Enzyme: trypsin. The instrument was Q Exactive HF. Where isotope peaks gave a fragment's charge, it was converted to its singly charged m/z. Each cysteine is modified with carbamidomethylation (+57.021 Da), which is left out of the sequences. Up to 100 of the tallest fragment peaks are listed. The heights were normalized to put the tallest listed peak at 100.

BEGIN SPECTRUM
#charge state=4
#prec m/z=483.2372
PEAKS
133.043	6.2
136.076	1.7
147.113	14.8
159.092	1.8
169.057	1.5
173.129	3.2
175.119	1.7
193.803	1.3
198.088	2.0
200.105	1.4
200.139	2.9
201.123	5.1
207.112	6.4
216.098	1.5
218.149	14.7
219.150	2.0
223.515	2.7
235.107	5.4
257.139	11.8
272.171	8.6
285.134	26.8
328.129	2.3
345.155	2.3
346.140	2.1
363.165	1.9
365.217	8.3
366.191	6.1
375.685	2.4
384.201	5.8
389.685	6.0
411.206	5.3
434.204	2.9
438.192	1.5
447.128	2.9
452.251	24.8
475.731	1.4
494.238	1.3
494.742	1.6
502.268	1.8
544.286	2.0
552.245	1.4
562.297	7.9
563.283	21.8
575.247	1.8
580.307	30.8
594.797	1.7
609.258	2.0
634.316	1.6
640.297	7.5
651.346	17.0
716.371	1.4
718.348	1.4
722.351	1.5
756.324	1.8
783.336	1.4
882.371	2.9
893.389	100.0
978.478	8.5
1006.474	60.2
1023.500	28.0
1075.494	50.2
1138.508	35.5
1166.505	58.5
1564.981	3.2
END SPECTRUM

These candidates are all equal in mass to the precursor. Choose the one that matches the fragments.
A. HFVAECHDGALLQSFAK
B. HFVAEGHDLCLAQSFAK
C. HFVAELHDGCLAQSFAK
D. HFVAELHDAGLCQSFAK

Option B.

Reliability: confident
Peaks accounted for:
b8 893.389
b9 1006.474
b10 1166.505
a10 1138.508
y5 580.307
b2 285.134
y4 452.251
y5-NH3 563.283
y6 651.346
y1 147.113
y2 218.149
a2 257.139
a9 978.478
y3 365.217
y5-H2O 562.297
b11²⁺ 640.297
internal-SF-CO 207.112
imm(C(cam)) 133.043
b3-H2O 366.191
b7²⁺ 389.685
b3 384.201
internal-SF 235.107
y2-NH3 201.123
y2-H2O 200.139
internal-AQSF 434.204
internal-QSF-H2O 345.155
internal-QS-H2O 198.088
y2 13C 219.150
internal-QSF 363.165
y6-NH3 634.316
internal-QS 216.098
b8-H2O²⁺ 438.192